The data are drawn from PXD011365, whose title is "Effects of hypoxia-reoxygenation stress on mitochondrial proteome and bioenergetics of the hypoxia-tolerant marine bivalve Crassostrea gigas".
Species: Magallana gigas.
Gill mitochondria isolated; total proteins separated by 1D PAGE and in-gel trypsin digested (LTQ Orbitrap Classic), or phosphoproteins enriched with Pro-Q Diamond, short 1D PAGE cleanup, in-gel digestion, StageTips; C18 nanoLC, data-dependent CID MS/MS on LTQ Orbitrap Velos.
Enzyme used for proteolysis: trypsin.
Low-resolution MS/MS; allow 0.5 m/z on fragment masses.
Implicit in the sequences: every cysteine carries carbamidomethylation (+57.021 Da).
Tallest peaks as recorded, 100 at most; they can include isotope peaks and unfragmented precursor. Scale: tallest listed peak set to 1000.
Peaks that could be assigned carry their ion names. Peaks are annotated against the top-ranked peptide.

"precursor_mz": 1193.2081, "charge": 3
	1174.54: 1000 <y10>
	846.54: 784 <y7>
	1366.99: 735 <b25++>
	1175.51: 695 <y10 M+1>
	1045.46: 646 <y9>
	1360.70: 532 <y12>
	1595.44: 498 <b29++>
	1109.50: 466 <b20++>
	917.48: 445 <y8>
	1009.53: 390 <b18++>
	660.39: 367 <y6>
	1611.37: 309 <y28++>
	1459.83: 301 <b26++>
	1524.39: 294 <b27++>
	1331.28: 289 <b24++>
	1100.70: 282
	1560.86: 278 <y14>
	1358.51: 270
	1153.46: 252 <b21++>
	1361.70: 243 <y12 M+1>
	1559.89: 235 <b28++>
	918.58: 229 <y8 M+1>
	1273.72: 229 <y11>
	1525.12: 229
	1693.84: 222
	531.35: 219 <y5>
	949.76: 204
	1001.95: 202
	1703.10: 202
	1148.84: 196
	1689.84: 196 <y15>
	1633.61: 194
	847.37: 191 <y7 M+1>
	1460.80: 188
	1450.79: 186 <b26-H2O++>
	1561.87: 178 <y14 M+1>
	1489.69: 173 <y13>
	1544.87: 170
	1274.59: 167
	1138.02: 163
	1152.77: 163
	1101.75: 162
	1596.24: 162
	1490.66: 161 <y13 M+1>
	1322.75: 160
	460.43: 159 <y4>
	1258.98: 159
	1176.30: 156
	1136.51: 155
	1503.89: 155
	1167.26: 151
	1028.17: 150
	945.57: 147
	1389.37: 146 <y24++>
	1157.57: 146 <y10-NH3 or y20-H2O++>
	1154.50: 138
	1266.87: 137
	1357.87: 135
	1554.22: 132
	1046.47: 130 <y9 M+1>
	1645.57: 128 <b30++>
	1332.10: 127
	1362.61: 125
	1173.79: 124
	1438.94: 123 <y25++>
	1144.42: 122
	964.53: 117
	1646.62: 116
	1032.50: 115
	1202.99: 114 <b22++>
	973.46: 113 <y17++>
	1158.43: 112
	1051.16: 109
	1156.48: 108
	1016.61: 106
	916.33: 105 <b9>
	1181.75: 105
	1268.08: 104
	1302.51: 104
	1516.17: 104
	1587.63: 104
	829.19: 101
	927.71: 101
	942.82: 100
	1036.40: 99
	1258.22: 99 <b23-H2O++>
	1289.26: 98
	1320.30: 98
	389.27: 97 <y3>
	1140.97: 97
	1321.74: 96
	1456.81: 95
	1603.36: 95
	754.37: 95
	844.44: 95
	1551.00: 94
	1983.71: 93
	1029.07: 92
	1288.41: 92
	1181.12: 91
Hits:
1) AVSVDDDVDNSEKEEQQEAESVEQAWEAATLR [near certain]
Formula: C147H229N41O63
Calculated mass: 3576.5976 Da
Cleavages seen: 19 of 31
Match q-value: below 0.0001
Observed mass: 3576.602 Da
Order not shown by the fragments: A1-V4, N10-E15, L31-R32